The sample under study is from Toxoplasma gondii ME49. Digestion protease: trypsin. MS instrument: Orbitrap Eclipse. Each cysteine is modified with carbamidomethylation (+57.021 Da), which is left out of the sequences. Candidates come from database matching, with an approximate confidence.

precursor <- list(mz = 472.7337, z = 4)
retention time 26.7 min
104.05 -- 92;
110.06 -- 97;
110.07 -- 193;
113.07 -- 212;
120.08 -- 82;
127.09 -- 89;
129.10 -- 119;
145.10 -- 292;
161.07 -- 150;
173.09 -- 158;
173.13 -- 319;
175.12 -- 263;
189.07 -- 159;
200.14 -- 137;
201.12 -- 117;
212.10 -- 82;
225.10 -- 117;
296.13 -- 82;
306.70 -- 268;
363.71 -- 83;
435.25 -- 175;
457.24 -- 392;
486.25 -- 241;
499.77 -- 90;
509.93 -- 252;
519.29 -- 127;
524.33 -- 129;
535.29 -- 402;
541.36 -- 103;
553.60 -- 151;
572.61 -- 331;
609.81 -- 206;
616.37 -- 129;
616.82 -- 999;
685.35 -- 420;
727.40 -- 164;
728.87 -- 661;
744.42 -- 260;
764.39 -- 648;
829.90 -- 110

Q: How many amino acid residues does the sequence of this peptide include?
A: Length: 17 residues.

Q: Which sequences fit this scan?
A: ATGMASHYAEQEAPLRR
Estimated probability: 99%

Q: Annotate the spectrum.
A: 616.82 y10++; 728.87 y12++; 764.39 y13++; 685.35 y11++; 535.29 y9++; 457.24 y11+++; 572.61 y15+++; 145.10 a2; 306.70 y5++; 175.12 y1; 509.93 y13+++; 486.25 y12+++; 110.07 imm(H); 435.25 y7++; 189.07 int. GM; 173.09 b2; 553.60 y14+++; 161.07 int. GM-CO; 524.33 y4-NH3; 225.10 int. SH; 829.90 y14++; 541.36 y4; 104.05 imm(M); 499.77 y8++; 296.13 int. ASH; 212.10 b3-H2O